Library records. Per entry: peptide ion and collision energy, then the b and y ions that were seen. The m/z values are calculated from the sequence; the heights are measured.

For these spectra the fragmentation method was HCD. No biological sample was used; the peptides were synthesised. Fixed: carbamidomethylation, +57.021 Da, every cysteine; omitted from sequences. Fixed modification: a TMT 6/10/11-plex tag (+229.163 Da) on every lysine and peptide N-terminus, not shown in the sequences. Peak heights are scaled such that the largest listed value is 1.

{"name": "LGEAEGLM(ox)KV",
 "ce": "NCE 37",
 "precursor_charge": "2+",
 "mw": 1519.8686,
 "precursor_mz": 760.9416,
 "data": [[343.254, 1.00, "b1+"], [400.276, 0.32, "b2+"], [475.344, 0.46, "y2+"], [529.318, 0.91, "b3+"], [600.355, 0.40, "b4+"], [622.380, 0.10, "y3+"], [702.402, 0.18, "b9++"], [735.464, 0.02, "y4+"], [786.419, 0.39, "b6+"], [792.485, 0.12, "y5+"], [899.504, 0.40, "b7+"], [921.528, 0.05, "y6+"], [992.565, 0.07, "y7+"], [1046.539, 0.04, "b8+"], [1121.607, 0.01, "y8+"], [1178.629, 0.10, "y9+"]]}

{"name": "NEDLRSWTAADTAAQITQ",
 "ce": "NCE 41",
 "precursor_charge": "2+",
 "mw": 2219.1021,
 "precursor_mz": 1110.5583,
 "data": [[147.076, 0.26, "y1+"], [248.124, 0.28, "y2+"], [344.213, 0.12, "b1+"], [473.256, 0.13, "b2+"], [588.283, 0.69, "b3+"], [651.836, 0.08, "b9++"], [687.354, 0.08, "b10++"], [701.367, 0.07, "b4+"], [744.868, 1.00, "b11++"], [795.391, 0.36, "b12++"], [816.921, 0.13, "y15++"], [830.910, 0.41, "b13++"], [857.468, 0.06, "b5+"], [866.429, 0.22, "b14++"], [930.458, 0.11, "b15++"], [944.500, 0.03, "b6+"], [1373.701, 0.02, "b10+"], [1488.728, 0.13, "b11+"], [1632.834, 0.03, "y15+"]]}

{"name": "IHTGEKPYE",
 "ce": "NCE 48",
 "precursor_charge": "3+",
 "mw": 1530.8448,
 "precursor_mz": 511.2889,
 "data": [[148.060, 0.07, "y1+"], [240.660, 0.35, "b2++"], [291.184, 0.13, "b3++"], [311.124, 0.29, "y2+"], [319.695, 0.14, "b4++"], [343.254, 1.00, "b1+"], [384.216, 0.06, "b5++"], [408.177, 0.07, "y3+"], [480.313, 0.35, "b2+"], [562.845, 0.03, "b6++"], [581.361, 0.04, "b3+"], [638.382, 0.05, "b4+"], [765.434, 0.03, "y4+"], [767.425, 0.07, "b5+"]]}

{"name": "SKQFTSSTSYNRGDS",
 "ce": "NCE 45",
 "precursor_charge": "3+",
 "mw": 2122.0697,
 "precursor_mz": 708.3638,
 "data": [[106.050, 0.09, "y1+"], [221.077, 0.14, "y2+"], [317.202, 0.53, "b1+"], [337.734, 0.41, "b2++"], [401.763, 1.00, "b3++"], [434.199, 0.30, "y4+"], [475.297, 0.66, "b4++"], [525.821, 0.68, "b5++"], [548.242, 0.20, "y5+"], [569.337, 0.55, "b6++"], [612.853, 0.54, "b7++"], [663.377, 0.39, "b8++"], [706.893, 0.45, "b9++"], [711.306, 0.26, "y6+"], [798.338, 0.23, "y7+"], [845.446, 0.14, "b11++"], [899.385, 0.21, "y8+"], [986.417, 0.35, "y9+"], [1073.449, 0.31, "y10+"], [1174.497, 0.18, "y11+"], [1321.566, 0.11, "y12+"]]}

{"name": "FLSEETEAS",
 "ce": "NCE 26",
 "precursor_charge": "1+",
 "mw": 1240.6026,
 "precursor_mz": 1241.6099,
 "data": [[377.239, 0.17, "b1+"], [490.323, 0.27, "b2+"], [577.355, 0.16, "b3+"], [706.397, 0.33, "b4+"], [835.440, 0.56, "b5+"], [865.379, 0.03, "y8+"], [936.488, 0.42, "b6+"], [1065.530, 1.00, "b7+"], [1136.567, 0.97, "b8+"]]}

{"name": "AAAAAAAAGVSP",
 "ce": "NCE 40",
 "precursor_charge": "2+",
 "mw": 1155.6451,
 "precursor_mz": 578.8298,
 "data": [[116.071, 0.61, "y1+"], [203.103, 0.58, "y2+"], [301.207, 0.07, "b1+"], [372.244, 0.09, "b2+"], [443.282, 0.19, "b3+"], [514.319, 0.39, "b4+"], [585.356, 0.93, "b5+"], [656.393, 1.00, "b6+"], [727.430, 0.46, "b7+"], [798.467, 0.27, "b8+"], [855.489, 0.44, "b9+"]]}